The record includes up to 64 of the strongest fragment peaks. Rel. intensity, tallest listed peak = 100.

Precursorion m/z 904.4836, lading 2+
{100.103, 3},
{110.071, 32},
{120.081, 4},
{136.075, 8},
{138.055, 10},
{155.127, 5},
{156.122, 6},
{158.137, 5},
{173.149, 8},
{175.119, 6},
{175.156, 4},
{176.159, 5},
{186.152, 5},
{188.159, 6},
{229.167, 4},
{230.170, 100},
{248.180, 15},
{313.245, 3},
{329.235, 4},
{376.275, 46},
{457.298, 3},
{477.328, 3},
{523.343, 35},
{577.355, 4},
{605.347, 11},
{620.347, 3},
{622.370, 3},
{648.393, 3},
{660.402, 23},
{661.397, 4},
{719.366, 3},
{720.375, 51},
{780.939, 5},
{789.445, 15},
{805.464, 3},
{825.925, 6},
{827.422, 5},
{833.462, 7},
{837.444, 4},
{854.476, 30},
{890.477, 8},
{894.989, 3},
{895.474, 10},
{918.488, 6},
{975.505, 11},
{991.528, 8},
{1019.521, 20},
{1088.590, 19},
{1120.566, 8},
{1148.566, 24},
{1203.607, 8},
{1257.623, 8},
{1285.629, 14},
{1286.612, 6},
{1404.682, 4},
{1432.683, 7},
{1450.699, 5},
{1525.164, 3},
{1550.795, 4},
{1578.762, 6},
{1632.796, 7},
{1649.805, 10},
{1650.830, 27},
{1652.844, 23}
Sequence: [TMT6plex]-FK[Succinyl]DLGEEHFK[TMT6plex] (prob. 90%)
Modified residues: a TMT 6/10/11-plex tag on the N-terminus, succinylation on K2 and a TMT 6/10/11-plex tag on K10; Monoisotopic mass: 1806.9558 Da; Share of listed intensity explained: 64%; Bonds covered: 8 of 9; Precursor neutral mass: 1806.953 Da
Explained peaks: 110.07 imm. H; 120.08 imm. F; 230.17 tag ion; 376.28 y1; 523.34 y2; 577.36 a2; 605.35 b2; 660.40 y3; 720.38 b3; 789.45 y4; 805.46 a4; 833.46 b4; 890.48 b5; 895.47 parent-H2O²⁺; 918.49 y5; 975.51 y6; 991.53 a6; 1019.52 b6; 1088.59 y7; 1120.57 a7; 1148.57 b7; 1203.61 y8; 1257.62 a8; 1285.63 b8; 1432.68 b9

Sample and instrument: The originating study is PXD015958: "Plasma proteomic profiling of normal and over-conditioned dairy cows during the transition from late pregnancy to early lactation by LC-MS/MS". Sample species: Bos taurus. Sample details: strain: Holstein; material: blood plasma. Protein cleavage by trypsin. MS/MS acquired on Q Exactive Plus.